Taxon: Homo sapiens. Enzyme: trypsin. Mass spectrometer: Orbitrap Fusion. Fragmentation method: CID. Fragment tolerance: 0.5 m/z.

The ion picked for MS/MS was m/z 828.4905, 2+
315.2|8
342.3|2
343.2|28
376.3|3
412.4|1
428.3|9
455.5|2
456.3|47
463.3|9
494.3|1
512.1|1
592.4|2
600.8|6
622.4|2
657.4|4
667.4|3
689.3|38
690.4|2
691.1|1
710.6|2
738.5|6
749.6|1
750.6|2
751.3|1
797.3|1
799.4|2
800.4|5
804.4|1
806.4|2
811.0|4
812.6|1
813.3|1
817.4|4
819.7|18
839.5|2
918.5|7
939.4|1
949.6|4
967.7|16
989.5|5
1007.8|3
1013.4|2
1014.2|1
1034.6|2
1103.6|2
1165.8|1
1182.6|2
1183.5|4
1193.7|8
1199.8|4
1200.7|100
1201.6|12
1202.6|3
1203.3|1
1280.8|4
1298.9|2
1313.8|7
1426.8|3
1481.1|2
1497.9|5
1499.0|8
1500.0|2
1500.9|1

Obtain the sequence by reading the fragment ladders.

The precursor is at m/z 828.4905, its charge is 2+, and its neutral mass is 1654.966 Da.

y series, C-terminal end first, starting from the mass of water plus a proton (19.018):
y1 376.3: +357.3 = K(+229.16)
y2 463.3: +87.0 = S
y3 592.4: +129.1 = E
y4 689.3: +96.9 = P
y5 817.4: +128.1 = Q
y6 918.5: +101.1 = T
y7 989.5: +71.0 = A
y8 1103.6: +114.1 = N
y9 1200.7: +97.1 = P
y10 1313.8: +113.1 = L/I
Subtract the last y ion from the whole peptide (MH+): 342.2 = L/I with the terminal +229.16

Here is the b series, read from the N-terminus and starting from a proton (1.007):
b1 343.2: +342.2 = L/I with the terminal +229.16
b2 456.3: +113.1 = L/I
b4 667.4: +211.1 = a mass that would fit N + P
b5 738.5: +71.1 = A
b6 839.5: +101.0 = T
b7 967.7: +128.2 = Q
b9 1193.7: +226.0 = a mass that would fit E + P, or L/I + L/I
b10 1280.8: +87.1 = S
From the last b ion to the whole peptide (MH+ - H2O): 357.2 = K(+229.16)

The peptide [TMT6plex]-LIPNATQPESK[TMT6plex] is the match, with a theoretical mass of 1654.966 Da. The ladders do not distinguish L from I.

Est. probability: 0.99
Fragment ions: 315.2 a1, 343.2 b1, 376.3 y1, 428.3 a2, 456.3 b2, 463.3 y2, 592.4 y3, 600.8 y9(2+), 657.4 y10(2+), 667.4 b4, 689.3 y4, 690.4 y4 13C, 738.5 b5, 800.4 y5-NH3, 817.4 y5, 819.7 prec-H2O(2+), 839.5 b6, 918.5 y6, 949.6 b7-H2O, 967.7 b7, 989.5 y7, 1103.6 y8, 1183.5 y9-NH3, 1193.7 b9, 1200.7 y9, 1201.6 y9 13C, 1280.8 b10, 1313.8 y10